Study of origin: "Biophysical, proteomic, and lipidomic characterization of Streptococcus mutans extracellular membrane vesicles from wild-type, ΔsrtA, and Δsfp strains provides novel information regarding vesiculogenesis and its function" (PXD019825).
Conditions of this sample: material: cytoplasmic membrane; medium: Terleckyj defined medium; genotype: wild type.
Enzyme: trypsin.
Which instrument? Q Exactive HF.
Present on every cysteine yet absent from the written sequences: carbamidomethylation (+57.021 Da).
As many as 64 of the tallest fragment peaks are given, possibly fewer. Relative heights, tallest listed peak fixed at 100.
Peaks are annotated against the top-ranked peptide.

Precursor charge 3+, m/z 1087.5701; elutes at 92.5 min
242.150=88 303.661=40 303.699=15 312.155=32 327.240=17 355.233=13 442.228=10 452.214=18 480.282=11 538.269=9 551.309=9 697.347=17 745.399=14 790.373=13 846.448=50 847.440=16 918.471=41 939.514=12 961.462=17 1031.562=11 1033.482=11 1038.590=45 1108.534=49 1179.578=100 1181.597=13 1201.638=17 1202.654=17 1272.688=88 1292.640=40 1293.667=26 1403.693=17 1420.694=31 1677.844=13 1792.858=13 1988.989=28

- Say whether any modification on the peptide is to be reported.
  No modifications to list.

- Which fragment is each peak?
  y(4) = 480.282; y(5) +A = 551.309; y(7) +GH = 745.399; y(8) +T = 846.448; y(9) +D = 961.462; y(10) +F = 1108.534; y(11) +A = 1179.578; y(12) +I = 1292.640; y(13) +Q = 1420.694; y(16) +GTV = 1677.844; y(17) +D = 1792.858; y(19) +PV = 1988.989; b(3) +GIA = 242.150; b(4) +I = 355.233; b(10) = 939.514; b(11) +V = 1038.590; b(12) +Y = 1201.638; b(13) +A = 1272.688; y(13)-17 = 1403.693; internal PVD = 312.155

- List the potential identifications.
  {"GIAIKPSGNTVYAPVDGTVQIAFDTGHAYGIK": "99%"}

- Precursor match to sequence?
  We calculate m/z 1087.5699, so the error is +0.2 ppm.

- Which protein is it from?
  PTS system sucrose-specific EIIBCA component (scrA, P12655), residues 544 to 575.

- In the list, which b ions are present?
  b3, b4, b10, b11, b12 and b13.